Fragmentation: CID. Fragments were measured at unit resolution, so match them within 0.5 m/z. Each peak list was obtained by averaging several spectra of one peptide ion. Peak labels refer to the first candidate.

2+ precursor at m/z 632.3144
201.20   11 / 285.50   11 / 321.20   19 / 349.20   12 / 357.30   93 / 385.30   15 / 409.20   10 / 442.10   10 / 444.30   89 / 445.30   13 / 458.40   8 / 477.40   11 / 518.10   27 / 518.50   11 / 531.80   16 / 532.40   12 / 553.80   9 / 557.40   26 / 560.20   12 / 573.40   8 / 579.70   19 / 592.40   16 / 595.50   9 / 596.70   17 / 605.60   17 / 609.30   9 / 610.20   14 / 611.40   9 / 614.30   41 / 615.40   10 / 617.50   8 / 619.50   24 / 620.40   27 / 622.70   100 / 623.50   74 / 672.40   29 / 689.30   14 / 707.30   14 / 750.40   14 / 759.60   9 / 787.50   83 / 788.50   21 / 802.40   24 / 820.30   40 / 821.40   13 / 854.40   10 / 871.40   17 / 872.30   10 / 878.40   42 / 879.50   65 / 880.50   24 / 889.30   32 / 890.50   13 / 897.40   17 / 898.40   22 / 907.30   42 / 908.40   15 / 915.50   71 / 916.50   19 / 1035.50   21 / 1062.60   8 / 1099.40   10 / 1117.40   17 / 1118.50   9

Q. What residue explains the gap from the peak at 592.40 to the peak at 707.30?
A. The gap is 114.90, which matches aspartate (D), residue mass 115.03.

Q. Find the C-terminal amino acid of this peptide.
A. The residue is lysine (K).

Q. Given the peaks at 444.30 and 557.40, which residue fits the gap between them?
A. Taking the difference yields 113.10, in agreement with leucine or isoleucine (L/I), residue mass 113.08.

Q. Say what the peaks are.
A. 321.20 = a4 | 349.20 = b4 | 357.30 = y3 | 444.30 = y4 | 445.30 = y4 isotope | 458.40 = y8^2 | 531.80 = y9^2 | 557.40 = y5 | 592.40 = b6 | 672.40 = y6 | 689.30 = b7-H2O | 707.30 = b7 | 787.50 = y7 | 788.50 = y7 isotope | 802.40 = b8-H2O | 820.30 = b8 | 821.40 = b8 isotope | 889.30 = b9-H2O | 907.30 = b9 | 908.40 = b9 isotope | 915.50 = y8 | 916.50 = y8 isotope | 1062.60 = y9

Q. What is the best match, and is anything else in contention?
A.
* SGGFQDDLSPLK, 99%

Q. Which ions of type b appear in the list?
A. b4, b6, b7, b8 and b9.

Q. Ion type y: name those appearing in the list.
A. y3, y4, y5, y6, y7, y8 and y9.